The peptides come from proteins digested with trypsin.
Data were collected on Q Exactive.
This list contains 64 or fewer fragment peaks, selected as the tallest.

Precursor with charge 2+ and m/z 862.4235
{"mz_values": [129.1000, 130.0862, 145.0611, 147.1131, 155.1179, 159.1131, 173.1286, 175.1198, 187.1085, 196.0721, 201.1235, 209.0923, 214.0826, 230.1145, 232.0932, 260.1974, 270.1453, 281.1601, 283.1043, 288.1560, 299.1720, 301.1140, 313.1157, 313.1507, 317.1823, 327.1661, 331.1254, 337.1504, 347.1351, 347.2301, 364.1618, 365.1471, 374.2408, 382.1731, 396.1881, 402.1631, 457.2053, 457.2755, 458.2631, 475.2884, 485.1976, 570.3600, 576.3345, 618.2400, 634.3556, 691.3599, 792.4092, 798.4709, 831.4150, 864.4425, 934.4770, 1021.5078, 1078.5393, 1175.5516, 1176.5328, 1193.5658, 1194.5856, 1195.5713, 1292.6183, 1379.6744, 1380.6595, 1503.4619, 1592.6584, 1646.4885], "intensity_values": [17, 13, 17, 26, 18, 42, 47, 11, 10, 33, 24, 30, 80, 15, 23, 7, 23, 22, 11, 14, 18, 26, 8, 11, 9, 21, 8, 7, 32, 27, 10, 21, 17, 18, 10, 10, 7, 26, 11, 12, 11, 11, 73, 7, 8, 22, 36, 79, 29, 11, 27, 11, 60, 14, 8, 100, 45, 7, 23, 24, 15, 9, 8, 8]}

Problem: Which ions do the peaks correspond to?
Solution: 147.1131 (y1); 260.1974 (y2); 347.2301 (y3); 475.2884 (y4); 576.3345 (y5); 691.3599 (y6); 792.4092 (y7); 934.4770 (y9); 1021.5078 (y10); 1078.5393 (y11); 1193.5658 (y12); 1379.6744 (y14); 145.0611 (b2); 232.0932 (b3); 130.0862 (y1-17); 457.2755 (y4-18); 458.2631 (y4-17); 1175.5516 (y12-18); 1176.5328 (y12-17); 214.0826 (b3-18); 327.1661 (b4-18); 159.1131 (internal-SV-28); 173.1286 (internal-SI-28); 187.1085 (internal-SV); 201.1235 (internal-SI); 230.1145 (internal-TQ); 270.1453 (internal-SSI-18); 288.1560 (internal-SSI); 331.1254 (internal-N(+0.98)GSA)

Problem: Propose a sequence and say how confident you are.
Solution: GSSISVN(+0.98)GSAATDTQSLK, probability 99%

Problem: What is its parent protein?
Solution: Outer membrane protein assembly factor BamA (bamA, A0AAE6IUM7, Treponema phagedenis), residues 466 to 483.

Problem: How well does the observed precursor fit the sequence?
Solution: Calculation gives m/z 862.4209, hence an error of +3.0 ppm.

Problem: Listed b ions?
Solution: b2 and b3.